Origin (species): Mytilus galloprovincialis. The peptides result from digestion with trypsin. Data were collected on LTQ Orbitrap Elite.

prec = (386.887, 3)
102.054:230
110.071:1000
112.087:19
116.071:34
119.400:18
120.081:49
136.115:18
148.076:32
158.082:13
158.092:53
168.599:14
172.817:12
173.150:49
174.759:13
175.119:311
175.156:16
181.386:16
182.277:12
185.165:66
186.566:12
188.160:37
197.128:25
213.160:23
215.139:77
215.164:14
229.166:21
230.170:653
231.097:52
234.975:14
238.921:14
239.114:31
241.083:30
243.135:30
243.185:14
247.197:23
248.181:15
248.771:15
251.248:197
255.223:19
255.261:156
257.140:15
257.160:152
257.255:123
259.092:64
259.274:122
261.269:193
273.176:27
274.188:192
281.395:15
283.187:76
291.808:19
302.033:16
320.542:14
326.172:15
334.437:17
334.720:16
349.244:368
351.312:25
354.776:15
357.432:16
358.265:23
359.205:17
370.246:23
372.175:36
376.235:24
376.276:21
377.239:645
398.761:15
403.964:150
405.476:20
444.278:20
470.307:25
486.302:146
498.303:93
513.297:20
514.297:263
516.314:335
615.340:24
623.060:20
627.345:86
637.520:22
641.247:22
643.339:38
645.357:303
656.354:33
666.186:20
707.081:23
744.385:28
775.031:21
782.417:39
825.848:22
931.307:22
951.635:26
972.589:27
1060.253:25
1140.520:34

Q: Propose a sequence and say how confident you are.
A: [+229.1629]-FHEEIVR - 95%

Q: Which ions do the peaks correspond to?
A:
m/z 102.054: immonium E
m/z 110.071: immonium H
m/z 112.087: immonium R-NH3
m/z 120.081: immonium F
m/z 158.092: y1-NH3
m/z 175.119: y1
m/z 185.165: int. IV-CO
m/z 213.160: int. IV
m/z 215.139: int. EI-CO
m/z 230.170: tag ion
m/z 231.097: int. EE-CO
m/z 241.083: int. EE-H2O
m/z 243.135: int. EI
m/z 257.160: y2-NH3
m/z 259.092: int. EE
m/z 274.188: y2
m/z 349.244: a1
m/z 370.246: y3-NH3
m/z 372.175: int. EEI
m/z 377.239: b1
m/z 486.302: a2
m/z 498.303: y4-H2O
m/z 514.297: b2
m/z 516.314: y4
m/z 615.340: a3
m/z 627.345: y5-H2O
m/z 643.339: b3
m/z 645.357: y5
m/z 782.417: y6

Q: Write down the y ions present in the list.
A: y1, y2, y4, y5 and y6.

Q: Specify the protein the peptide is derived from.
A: Dynein heavy chain, axonemal (MGAL_10B063052, A0A8B6HBF9), residues 902 to 908 (other genes whose proteins hold it: 2).

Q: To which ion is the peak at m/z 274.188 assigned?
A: m/z 274.188 is assigned as y2, that is, the last 2 residues (VR), charge 1+.

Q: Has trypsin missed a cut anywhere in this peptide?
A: No missed sites.